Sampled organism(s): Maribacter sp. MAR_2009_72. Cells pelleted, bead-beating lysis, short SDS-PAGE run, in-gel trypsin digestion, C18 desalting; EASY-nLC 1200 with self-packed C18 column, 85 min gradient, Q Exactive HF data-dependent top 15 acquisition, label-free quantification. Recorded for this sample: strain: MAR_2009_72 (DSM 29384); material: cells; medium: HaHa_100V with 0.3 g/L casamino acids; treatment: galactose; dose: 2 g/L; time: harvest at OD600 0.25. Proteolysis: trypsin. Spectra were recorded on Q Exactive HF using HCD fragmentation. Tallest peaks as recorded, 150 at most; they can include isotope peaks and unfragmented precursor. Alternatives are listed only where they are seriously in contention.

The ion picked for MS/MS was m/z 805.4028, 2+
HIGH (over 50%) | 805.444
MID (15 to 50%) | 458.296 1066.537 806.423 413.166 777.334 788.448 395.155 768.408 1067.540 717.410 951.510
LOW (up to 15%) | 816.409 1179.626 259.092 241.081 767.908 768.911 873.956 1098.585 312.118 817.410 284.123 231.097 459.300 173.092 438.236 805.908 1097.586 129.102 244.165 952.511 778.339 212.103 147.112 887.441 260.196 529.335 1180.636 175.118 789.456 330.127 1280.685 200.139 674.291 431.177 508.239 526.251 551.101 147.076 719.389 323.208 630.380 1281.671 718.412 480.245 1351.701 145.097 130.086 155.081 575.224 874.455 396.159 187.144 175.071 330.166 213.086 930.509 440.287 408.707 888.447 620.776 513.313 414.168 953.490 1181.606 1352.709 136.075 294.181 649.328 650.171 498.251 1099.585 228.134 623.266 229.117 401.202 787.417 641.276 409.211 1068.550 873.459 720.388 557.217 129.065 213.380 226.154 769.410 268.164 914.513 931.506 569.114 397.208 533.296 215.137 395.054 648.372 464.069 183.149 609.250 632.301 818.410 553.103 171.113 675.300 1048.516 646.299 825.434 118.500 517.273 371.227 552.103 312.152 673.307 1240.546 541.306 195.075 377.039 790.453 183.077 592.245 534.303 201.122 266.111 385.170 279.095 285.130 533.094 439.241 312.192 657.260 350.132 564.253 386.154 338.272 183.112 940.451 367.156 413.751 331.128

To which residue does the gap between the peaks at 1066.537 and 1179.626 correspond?
Between the peaks lies a gap of 113.089, matching leucine or isoleucine (L/I), for which the residue mass is 113.084.

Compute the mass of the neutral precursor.
1608.791 Da = 2 × (m/z − 1.00728).

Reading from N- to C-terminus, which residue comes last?
K, that is, lysine.

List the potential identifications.
EEATIDYASTAPTIK [confident]

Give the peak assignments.
129.102	y1-H2O
130.086	y1-NH3
136.075	imm. Y
145.097	internal-AT-CO
147.112	y1
155.081	internal-AT-H2O
173.092	internal-AT
187.144	internal-TI-CO
201.122	internal-ID-CO
215.137	internal-TI
229.117	internal-ID
231.097	a2
241.081	b2-H2O
259.092	b2
260.196	y2
279.095	internal-DY
294.181	internal-PTI-H2O
312.118	b3-H2O
312.152	internal-TID-H2O
312.192	internal-PTI
330.127	b3
330.166	internal-TID
331.128	b3 isotope
350.132	internal-DYA
401.202	internal-ATID
413.166	b4-H2O
414.168	b4-H2O isotope
431.177	b4
440.287	y4-H2O
458.296	y4
459.300	y4 isotope
526.251	b5-H2O
529.335	y5
630.380	y6
641.276	b6-H2O
717.410	y7
718.412	y7 isotope
788.448	y8
789.456	y8 isotope
790.453	y8 2nd isotope
951.510	y9
952.511	y9 isotope
1048.516	y10-H2O
1066.537	y10
1067.540	y10 isotope
1068.550	y10 2nd isotope
1179.626	y11
1180.636	y11 isotope
1351.701	y13
1352.709	y13 isotope

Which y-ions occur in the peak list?
y1, y2, y4, y5, y6, y7, y8, y9, y10, y11 and y13.

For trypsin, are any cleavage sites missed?
No.

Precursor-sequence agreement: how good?
We calculate m/z 805.4014, so the error is +1.7 ppm.